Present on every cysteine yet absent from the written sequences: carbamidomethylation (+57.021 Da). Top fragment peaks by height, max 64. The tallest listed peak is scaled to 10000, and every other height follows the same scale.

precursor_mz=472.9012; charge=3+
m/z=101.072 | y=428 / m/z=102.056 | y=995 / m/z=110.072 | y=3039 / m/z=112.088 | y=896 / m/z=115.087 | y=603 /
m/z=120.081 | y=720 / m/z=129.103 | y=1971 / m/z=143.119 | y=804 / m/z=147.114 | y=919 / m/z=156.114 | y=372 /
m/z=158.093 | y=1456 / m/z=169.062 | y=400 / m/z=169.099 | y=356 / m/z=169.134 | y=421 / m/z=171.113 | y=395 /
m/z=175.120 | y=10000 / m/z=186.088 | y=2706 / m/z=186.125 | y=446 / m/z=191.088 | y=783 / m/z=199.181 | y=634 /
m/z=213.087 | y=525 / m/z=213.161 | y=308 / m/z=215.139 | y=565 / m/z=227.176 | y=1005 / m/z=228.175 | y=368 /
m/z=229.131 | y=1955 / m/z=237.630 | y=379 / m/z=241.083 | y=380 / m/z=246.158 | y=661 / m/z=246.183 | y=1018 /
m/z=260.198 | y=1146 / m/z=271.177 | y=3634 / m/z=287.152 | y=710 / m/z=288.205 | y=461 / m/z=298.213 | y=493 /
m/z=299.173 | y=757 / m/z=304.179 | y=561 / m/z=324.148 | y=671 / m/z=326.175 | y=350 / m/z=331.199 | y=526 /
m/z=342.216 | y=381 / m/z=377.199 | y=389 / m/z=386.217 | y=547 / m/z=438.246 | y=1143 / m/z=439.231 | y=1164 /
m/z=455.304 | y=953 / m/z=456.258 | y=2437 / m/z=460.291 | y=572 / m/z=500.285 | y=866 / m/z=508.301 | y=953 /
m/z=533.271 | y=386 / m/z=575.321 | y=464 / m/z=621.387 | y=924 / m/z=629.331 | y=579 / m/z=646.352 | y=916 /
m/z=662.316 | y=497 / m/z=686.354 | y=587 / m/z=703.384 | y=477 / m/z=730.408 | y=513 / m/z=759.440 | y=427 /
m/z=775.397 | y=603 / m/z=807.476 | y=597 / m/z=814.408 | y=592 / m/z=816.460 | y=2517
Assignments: 175.120 -> y1, 246.158 -> y2, 377.199 -> y3, 237.630 -> y4(2+), 186.125 -> b3(2+), 500.285 -> b4, 629.331 -> b5, 686.354 -> b6, 814.408 -> b7, 158.093 -> y1-NH3, 229.131 -> y2-NH3, 101.072 -> Q immonium, 102.056 -> E immonium, 112.088 -> R-NH3 immonium
Leading candidate: TRLEEGQEPMAR - 0.99
Chemical formula: C57H97N19O21S
Theoretical neutral mass: 1415.6827 Da
Precursor error: -0.7 ppm
Explained intensity: 31%
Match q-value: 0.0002
From protein: DUF5129 domain-containing protein (SRIMR7_04930, A0ABY3YVE8)
Position in protein: 353-364
Order taken from the database: T1-L3

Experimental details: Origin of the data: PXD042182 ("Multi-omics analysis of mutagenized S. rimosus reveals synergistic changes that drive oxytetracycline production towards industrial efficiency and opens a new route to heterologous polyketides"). organism=Streptomyces rimosus subsp. rimosus. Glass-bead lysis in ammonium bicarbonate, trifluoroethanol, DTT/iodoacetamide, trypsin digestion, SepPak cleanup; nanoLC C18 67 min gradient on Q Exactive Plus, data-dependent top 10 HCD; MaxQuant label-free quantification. Sample details: material: cells. The protease used was trypsin. Note that fragments of known charge are reported as if singly charged.